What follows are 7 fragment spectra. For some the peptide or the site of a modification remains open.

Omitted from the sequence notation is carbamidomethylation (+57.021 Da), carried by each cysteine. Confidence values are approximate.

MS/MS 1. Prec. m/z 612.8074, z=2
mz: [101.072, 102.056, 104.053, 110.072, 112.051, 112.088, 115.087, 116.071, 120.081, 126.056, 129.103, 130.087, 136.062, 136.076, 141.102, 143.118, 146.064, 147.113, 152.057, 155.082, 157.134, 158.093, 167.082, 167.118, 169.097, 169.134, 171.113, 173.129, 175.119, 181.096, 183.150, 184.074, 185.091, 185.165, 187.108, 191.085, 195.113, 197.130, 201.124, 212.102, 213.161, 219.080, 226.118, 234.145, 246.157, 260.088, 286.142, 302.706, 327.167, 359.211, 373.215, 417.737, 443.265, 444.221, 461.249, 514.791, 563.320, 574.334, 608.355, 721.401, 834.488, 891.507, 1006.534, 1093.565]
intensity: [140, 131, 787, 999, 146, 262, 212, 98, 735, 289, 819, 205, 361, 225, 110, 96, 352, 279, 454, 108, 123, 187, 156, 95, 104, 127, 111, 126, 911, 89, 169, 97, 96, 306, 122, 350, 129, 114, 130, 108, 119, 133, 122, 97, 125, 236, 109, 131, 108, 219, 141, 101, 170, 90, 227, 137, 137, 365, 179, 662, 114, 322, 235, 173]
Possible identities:
1) MSDGLFLNTAR, confident, 99%
Calculated monoisotopic mass: 1223.5969 Da
Bond coverage: 9 of 10
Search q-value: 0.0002
Protein match: Isocitrate dehydrogenase [NAD] subunit 2, mitochondrial (tca-4, Q7S9K8)
Peak labels: 175.119 (y1); 104.053 (imm(M)); 120.081 (imm(F)); 721.401 (y6); 574.334 (y5); 191.085 (a2); 891.507 (y8); 112.088 (imm(R-NH3)); 260.088 (int(SDG)); 1006.534 (y9); 461.249 (y4); 158.093 (y1-NH3); 1093.565 (y10); 219.080 (b2); 246.157 (y2); 834.488 (y7); 286.142 (int(DGL)); 444.221 (y4-NH3)

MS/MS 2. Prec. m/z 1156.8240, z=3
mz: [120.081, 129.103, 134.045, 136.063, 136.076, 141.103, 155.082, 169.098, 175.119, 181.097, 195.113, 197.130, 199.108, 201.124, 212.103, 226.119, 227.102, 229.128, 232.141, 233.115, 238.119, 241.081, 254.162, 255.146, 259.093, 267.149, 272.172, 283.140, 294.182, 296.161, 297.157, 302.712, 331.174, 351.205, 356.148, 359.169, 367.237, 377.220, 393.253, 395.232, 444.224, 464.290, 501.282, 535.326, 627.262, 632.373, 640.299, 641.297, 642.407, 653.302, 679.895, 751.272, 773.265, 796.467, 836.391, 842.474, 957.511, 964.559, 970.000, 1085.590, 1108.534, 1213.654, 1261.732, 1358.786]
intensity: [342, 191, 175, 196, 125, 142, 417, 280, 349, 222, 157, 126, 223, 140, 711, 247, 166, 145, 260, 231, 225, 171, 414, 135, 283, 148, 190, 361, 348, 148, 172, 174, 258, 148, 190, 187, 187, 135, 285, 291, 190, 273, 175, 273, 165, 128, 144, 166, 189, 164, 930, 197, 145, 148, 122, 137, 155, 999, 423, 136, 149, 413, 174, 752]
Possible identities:
1) ASGDS[Phospho]DEEMGGVDAEPEEAEAVGAKDEAPLTGVR, doubtful, 35%
2) AS[Phospho]GDSDEEMGGVDAEPEEAEAVGAKDEAPLTGVR, doubtful, 25%
Localization is not certain.
Peak labels, taking the likeliest candidate: 970.000 (y19++); 1213.654 (y12); 175.119 (y1); 957.511 (y9); 773.265 (b8-H3PO4); 842.474 (y8); 1085.590 (y10)

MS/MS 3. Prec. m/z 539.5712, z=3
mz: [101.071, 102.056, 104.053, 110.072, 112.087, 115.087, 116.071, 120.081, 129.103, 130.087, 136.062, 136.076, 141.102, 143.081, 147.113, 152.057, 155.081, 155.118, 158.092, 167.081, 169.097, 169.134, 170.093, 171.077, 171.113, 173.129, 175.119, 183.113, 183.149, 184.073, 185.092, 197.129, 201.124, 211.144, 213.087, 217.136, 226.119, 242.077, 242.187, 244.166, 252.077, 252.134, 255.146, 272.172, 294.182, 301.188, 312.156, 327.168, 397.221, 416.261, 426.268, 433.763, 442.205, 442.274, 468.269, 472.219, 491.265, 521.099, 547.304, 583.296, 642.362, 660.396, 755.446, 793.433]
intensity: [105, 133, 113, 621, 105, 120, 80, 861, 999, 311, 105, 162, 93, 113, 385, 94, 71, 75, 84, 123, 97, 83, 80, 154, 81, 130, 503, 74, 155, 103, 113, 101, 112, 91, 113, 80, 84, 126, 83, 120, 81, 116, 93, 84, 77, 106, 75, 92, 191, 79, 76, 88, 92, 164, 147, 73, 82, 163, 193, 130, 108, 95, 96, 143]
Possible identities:
1) TS[Phospho]DIDPDPLDHVGR, leaning, 70%
2) T[Phospho]SDIDPDPLDHVGR, doubtful, 20%
Localization is not certain.
Protein match: DUF7514 domain-containing protein (NCU08391, V5IPP0)
Peak labels, taking the likeliest candidate: 110.072 (imm(H)); 175.119 (y1); 397.221 (y7++); 171.077 (b2-H3PO4); 468.269 (y4); 793.433 (y7); 583.296 (y5); 112.087 (imm(R-NH3)); 158.092 (y1-NH3)

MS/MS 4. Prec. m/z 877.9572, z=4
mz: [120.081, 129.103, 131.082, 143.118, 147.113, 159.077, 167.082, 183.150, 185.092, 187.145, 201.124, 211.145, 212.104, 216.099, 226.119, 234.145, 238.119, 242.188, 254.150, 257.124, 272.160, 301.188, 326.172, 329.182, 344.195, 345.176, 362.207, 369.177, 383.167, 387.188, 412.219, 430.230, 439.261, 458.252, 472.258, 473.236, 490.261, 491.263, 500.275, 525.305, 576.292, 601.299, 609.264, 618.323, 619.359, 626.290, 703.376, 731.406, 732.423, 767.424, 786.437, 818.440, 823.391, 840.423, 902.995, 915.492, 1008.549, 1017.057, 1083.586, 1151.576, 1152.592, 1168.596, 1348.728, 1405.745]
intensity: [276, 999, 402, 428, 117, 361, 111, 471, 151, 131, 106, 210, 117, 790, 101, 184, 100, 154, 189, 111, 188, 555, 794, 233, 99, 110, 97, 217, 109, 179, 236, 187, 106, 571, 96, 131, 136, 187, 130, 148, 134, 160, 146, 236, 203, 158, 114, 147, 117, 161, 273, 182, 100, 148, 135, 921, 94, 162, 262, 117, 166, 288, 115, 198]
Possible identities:
1) SAGITIKDPNGNPLDLSAIKGPVS[Phospho]PAPSIQQQSK, confident, 99%
Calculated monoisotopic mass: 3507.7974 Da
Bond coverage: 15 of 33
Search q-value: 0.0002
Protein match: MIF4G domain-containing protein (NCU07868, U9WGE0)
Peak labels: 129.103 (y1-H2O); 915.492 (y8); 326.172 (int(PLD)); 216.099 (b3); 458.252 (y8++); 301.188 (a4); 183.150 (int(PL-CO)); 131.082 (a2); 159.077 (b2); 1168.596 (b12); 786.437 (b8); 1083.586 (y10); 412.219 (b5-H2O); 618.323 (y5); 329.182 (b4); 211.145 (int(PL)); 1405.745 (y14-H3PO4); 254.150 (int(GPV)); 272.160 (int(GIT)); 430.230 (b5); 234.145 (y2); 818.440 (y7); 387.188 (int(DLSA)); 1152.592 (y11-H3PO4); 1017.057 (y20-H3PO4++); 767.424 (y15-H3PO4++); 601.299 (y5-NH3); 242.188 (int(IK)); 185.092 (int(PS)); 525.305 (b6-H2O); 731.406 (y6); 490.261 (y4); 902.995 (y18-H3PO4++); 576.292 (b12-NH3++); 473.236 (y4-NH3); 1151.576 (b12-NH3); 147.113 (y1); 212.104 (int(PN)); 1348.728 (y13-H3PO4); 703.376 (y14-H3PO4++); 257.124 (int(QQ)); 167.082 (int(PS-H2O)); 345.176 (y3-NH3); 383.167 (int(PNGN)); 201.124 (int(LS)); 344.195 (y3-H2O); 362.207 (y3); 472.258 (y4-H2O)

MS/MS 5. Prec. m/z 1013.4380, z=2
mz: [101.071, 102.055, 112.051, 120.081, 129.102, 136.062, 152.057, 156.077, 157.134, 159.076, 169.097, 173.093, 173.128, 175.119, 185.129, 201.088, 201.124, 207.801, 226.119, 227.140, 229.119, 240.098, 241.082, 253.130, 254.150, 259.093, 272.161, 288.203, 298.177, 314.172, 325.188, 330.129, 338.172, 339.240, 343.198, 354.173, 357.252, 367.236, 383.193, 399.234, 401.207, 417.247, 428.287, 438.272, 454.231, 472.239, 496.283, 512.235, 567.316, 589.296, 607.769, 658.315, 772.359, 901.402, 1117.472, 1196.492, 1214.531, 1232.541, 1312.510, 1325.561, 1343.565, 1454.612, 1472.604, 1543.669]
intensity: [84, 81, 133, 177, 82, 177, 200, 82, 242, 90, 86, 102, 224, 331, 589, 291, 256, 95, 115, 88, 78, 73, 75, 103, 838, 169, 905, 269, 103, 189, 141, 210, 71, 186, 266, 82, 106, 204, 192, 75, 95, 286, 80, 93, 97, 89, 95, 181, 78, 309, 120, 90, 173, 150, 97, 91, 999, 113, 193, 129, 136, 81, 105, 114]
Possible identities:
1) LASLAEEPSEENS[Phospho]GDELR, confident, 99%
Calculated monoisotopic mass: 2024.8576 Da
Bond coverage: 7 of 17
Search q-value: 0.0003
Protein match: Telomere silencing protein Zds1 (NCU09860, V5ILL7)
Peak labels: 1214.531 (y11-H3PO4); 272.161 (b3); 254.150 (b3-H2O); 185.129 (b2); 175.119 (y1); 589.296 (y5); 201.088 (int(AE)); 417.247 (y3); 288.203 (y2); 343.198 (int(ASLA)); 201.124 (int(SL)); 157.134 (a2); 173.128 (int(SL-CO)); 330.129 (int(AEE)); 367.236 (b4-H2O); 1312.510 (y11); 314.172 (int(LAE)); 772.359 (y7-H3PO4); 259.093 (int(EE)); 901.402 (y8-H3PO4); 1343.565 (y12-H3PO4); 607.769 (y11-H3PO4++); 1543.669 (y14-H3PO4); 173.093 (int(AE-CO)); 1117.472 (y10-H3PO4); 401.207 (int(SLAE)); 438.272 (b5-H2O); 658.315 (y6-H3PO4); 159.076 (int(AS)); 102.055 (imm(E)); 567.316 (b6-H2O); 399.234 (y3-H2O); 241.082 (int(EE-H2O))

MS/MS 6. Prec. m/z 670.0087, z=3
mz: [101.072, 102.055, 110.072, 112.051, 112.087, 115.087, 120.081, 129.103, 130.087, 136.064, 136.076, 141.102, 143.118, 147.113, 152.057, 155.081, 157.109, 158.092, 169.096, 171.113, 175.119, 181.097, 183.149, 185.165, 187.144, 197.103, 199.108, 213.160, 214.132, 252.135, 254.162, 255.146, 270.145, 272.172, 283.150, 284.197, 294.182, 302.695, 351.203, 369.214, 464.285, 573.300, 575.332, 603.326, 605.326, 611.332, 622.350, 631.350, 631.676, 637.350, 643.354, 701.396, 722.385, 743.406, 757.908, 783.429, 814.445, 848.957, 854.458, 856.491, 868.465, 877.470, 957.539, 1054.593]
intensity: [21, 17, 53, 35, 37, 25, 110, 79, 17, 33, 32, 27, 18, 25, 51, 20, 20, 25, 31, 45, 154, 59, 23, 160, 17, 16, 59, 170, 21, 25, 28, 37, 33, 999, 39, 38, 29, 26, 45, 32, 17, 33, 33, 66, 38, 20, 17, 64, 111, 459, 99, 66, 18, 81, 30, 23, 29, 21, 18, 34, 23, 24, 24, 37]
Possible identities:
1) RGS[Phospho]IAGSIGSAGGRPISAASR, fairly confident, 90%
Calculated monoisotopic mass: 2007.0011 Da
Bond coverage: 6 of 20
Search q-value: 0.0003
Protein match: Palmitoyltransferase erf2 (ptr-2, Q7SFL7)
Peak labels: 637.350 (precursor-H3PO4+++); 175.119 (y1); 701.396 (y7); 351.203 (y7++); 283.150 (b3-H3PO4); 605.326 (b14-H3PO4++); 112.087 (imm(R-NH3)); 369.214 (int(PISA)); 757.908 (y17++); 814.445 (y18++); 158.092 (y1-NH3); 877.470 (y20-H3PO4++); 868.465 (b10-H3PO4); 214.132 (b2); 848.957 (y19-H3PO4++); 157.109 (y1-H2O); 611.332 (b7-H3PO4); 722.385 (y16++); 197.103 (b2-NH3)

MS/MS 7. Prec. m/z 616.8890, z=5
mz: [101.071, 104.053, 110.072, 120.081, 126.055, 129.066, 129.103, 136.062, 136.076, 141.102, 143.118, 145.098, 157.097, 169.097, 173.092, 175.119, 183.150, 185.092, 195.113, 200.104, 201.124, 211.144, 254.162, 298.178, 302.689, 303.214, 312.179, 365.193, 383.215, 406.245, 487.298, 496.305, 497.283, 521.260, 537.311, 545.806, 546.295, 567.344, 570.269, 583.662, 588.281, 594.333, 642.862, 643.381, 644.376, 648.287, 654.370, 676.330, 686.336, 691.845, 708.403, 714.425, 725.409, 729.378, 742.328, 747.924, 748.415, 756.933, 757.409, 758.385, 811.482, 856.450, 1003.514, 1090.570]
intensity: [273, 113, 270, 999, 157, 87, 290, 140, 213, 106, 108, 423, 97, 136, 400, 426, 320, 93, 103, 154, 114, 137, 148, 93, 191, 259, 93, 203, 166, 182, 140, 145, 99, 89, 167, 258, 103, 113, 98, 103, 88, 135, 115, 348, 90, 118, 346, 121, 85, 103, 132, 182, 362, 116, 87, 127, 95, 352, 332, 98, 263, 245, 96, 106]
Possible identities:
1) TAAQFSVS[Phospho]PSTFQSPISSSSFMASALAHR, doubtful, 35%
2) TAAQFSVSPSTFQS[Phospho]PISSSSFMASALAHR, doubtful, 30%
3) TAAQFS[Phospho]VSPSTFQSPISSSSFMASALAHR, doubtful, 15%
4) TAAQFSVSPS[Phospho]TFQSPISSSSFMASALAHR, doubtful, 5%
Localization is not certain.
Protein match: 2-oxoglutarate reductase (NCU01439, Q7RWH3)
Peak labels, taking the likeliest candidate: 120.081 (imm(F)); 175.119 (y1); 145.098 (a2); 173.092 (b2); 725.409 (y7); 654.370 (y6); 101.071 (imm(Q)); 110.072 (imm(H)); 856.450 (y8); 383.215 (y3); 496.305 (y4); 676.330 (y13++); 104.053 (imm(M)); 567.344 (y5); 1003.514 (y9); 312.179 (y2); 298.178 (int(SPI)); 521.260 (y15+++); 588.281 (b6-H2O)

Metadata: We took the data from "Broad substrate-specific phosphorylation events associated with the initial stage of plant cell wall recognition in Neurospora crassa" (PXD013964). The sample was sourced from Neurospora crassa. Protein digestion was performed with trypsin. Spectrometer: Q Exactive.